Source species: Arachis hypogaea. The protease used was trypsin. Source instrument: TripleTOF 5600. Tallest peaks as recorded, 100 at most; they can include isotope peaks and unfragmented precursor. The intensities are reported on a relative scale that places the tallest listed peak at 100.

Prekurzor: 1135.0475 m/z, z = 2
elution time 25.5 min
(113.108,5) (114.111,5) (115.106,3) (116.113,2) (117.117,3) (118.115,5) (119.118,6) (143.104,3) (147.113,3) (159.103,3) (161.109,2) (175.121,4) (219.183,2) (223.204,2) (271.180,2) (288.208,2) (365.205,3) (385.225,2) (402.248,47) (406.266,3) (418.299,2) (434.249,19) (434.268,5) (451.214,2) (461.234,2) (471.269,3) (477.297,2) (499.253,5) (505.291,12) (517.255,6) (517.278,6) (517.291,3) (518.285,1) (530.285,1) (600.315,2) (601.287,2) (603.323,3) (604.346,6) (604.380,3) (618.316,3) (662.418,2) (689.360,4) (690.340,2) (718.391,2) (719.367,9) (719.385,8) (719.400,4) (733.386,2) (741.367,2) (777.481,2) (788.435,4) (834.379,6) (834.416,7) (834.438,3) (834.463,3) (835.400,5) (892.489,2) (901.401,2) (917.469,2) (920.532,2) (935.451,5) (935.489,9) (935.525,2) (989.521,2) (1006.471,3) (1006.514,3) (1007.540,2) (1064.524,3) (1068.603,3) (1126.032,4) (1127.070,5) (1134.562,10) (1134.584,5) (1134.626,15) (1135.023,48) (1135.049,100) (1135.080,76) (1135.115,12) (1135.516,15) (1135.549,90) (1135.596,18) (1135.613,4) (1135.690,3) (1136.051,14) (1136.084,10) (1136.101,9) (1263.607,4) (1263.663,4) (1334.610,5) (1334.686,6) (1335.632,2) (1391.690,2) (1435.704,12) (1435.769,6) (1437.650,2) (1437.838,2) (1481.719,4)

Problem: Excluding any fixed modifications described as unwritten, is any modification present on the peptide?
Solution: Yes, an iTRAQ 8-plex tag on the N-terminus and deamidation on N16.

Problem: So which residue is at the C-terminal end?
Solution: R, that is, arginine.

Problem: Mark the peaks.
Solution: 113.11 tag reporter, 114.11 tag reporter, 115.11 tag reporter, 116.11 tag reporter, 117.12 tag reporter, 118.12 tag reporter, 119.12 tag reporter, 175.12 y1, 271.18 y2-NH3, 288.21 y2, 385.23 y3-NH3, 402.25 y3, 406.27 a1, 434.25 b1, 477.30 a2, 505.29 b2, 517.28 y4, 518.29 y4 13C, 600.32 y5-H2O, 601.29 y5-NH3, 618.32 y5, 689.36 y6, 719.39 b4, 788.44 y7, 834.42 b5, 917.47 b6-H2O, 935.45 b6, 935.49 y8, 1006.51 b7, 1064.52 y9, 1334.69 y13, 1435.70 y14, 1481.72 b12

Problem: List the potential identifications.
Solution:
1. [+304.2054]-EAVDDTAGAAEFVATN[+0.9840]NLR [0.98]

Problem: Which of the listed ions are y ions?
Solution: y1, y2, y3, y4, y5, y6, y7, y8, y9, y13 and y14.

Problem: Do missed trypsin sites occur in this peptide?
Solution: None present.